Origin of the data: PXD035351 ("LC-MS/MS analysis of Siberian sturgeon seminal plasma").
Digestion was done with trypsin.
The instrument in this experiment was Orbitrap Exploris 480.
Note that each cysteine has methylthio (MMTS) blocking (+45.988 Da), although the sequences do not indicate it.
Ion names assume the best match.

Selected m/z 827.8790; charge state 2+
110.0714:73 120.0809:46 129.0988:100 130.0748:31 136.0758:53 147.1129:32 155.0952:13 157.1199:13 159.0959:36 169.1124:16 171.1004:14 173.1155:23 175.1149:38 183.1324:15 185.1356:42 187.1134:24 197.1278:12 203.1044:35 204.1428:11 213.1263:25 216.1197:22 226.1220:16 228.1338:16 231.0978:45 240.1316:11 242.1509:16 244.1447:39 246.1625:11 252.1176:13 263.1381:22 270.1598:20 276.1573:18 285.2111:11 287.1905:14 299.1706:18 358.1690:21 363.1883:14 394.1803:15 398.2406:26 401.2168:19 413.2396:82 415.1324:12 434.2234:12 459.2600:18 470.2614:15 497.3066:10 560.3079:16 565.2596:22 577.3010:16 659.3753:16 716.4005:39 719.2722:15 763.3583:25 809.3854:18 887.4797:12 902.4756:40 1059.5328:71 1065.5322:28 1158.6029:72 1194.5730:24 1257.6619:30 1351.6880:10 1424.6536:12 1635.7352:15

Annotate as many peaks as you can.
- 147.1129: y1 +K
- 560.3079: y5
- 659.3753: y6 +V
- 716.4005: y7 +G
- 902.4756: y8 +W
- 1065.5322: y9 +Y
- 1194.5730: y10 +E
- 1424.6536: y12 +TE
- 231.0978: b2 +TE
- 203.1044: a2
- 136.0758: Imm-Y

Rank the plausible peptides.
TETEEYWGVENLGK
ID confidence: very high

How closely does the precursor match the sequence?
m/z (calc) = 827.8834; error = -5.3 ppm.